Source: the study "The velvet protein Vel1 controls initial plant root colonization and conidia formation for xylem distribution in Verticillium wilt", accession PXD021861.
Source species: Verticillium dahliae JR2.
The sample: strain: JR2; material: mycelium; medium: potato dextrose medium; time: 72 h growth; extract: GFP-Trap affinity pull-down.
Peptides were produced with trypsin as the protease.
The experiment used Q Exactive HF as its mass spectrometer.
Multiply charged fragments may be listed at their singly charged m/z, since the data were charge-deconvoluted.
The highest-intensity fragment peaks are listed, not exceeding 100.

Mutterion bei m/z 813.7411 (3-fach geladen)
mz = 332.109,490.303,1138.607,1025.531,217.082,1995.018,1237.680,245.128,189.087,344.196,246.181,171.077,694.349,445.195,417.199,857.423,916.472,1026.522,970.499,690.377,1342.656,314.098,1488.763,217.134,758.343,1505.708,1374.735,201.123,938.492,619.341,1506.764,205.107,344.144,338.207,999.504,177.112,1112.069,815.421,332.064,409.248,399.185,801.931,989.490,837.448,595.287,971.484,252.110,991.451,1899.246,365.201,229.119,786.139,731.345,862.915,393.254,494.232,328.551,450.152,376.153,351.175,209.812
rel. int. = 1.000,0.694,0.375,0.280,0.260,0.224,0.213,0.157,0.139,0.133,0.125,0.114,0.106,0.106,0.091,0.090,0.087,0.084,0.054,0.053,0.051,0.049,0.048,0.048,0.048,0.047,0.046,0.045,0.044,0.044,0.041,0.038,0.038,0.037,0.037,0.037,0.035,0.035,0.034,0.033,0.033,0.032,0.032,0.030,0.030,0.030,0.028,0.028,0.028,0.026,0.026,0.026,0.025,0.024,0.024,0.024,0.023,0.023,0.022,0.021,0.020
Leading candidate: TDDLYTEINHVISTFAEPFVK (prob. 0.99)
Mods: none | Theoretical neutral mass: 2438.2006 Da | Precursor mass error: +0.4 ppm | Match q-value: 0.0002 | From protein: Importin N-terminal domain-containing protein (BJF96_g6215, A0A2J8FCX7) | Neutral mass: 2438.201 Da | Residues whose order the peaks leave open: T1-D2, T6-I8, V20-K21
Fragment assignments: 332.109: b3; 490.303: y4; 1138.607: y10; 1025.531: y9; 217.082: b2; 1995.018: y17; 1237.680: y11; 245.128: int PF; 189.087: a2; 344.196: int PFV; 246.181: y2; 445.195: b4; 417.199: a4; 916.472: y16^2+; 690.377: y6; 314.098: b3-18; 1488.763: y13; 217.134: int PF-28; 1374.735: y12; 201.123: int IS; 938.492: y8; 619.341: y5; 344.144: int DDL; 1112.069: y19^2+; 989.490: y17-17^2+; 837.448: y7; 252.110: int NH; 229.119: int DL; 393.254: y3; 494.232: int EINH; 351.175: int NHV